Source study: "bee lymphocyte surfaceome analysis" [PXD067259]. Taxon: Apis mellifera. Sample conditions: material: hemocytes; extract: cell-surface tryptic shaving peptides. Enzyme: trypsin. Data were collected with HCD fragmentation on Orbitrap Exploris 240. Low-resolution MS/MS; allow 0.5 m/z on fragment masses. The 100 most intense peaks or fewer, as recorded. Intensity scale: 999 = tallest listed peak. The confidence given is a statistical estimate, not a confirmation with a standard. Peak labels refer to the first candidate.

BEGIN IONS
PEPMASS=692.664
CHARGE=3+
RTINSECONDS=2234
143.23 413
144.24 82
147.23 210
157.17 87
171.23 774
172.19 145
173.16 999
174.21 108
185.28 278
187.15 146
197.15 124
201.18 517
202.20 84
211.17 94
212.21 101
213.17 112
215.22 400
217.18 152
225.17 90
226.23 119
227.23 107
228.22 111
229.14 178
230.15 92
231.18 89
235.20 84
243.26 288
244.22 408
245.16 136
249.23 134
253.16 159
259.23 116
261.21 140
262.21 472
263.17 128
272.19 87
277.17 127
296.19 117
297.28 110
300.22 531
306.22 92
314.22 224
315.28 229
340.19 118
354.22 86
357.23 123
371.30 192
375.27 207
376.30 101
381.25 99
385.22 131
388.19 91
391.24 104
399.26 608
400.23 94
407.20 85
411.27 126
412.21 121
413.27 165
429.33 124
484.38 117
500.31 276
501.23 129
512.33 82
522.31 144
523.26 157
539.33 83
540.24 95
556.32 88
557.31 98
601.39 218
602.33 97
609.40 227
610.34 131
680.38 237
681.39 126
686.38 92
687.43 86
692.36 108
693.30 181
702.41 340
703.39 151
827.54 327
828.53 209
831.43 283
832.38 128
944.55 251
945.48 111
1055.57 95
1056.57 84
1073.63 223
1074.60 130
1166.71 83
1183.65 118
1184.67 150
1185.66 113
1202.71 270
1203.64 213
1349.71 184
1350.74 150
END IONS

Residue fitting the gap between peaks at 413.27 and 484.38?
That is a gap of 71.11, so it matches alanine (A) (residue mass 71.04).

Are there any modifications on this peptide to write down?
The answer is no.

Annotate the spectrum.
a2 143.23
y1 147.23
b2 171.23
y2-H2O 244.22
y2 262.21
a3 272.19
b3 300.22
y3-H2O 381.25
y3 399.26
y3 13C 400.23
b4 413.27
b5 484.38
y4 500.31
y5 601.39
y5 13C 602.33
y6 702.41
y6 13C 703.39
y7 831.43
y8 944.55
y8 13C 945.48
y9 1073.63
y9 13C 1074.60
y10 1202.71
y10 13C 1203.64
y11 1349.71
y11 13C 1350.74

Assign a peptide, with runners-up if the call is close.
#1 VAELADQFEELETTTHDK 99%

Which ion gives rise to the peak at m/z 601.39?
That's y5 at m/z 601.39, in other words the last 5 residues (TTHDK), charge 1+.

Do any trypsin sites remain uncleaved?
No missed sites.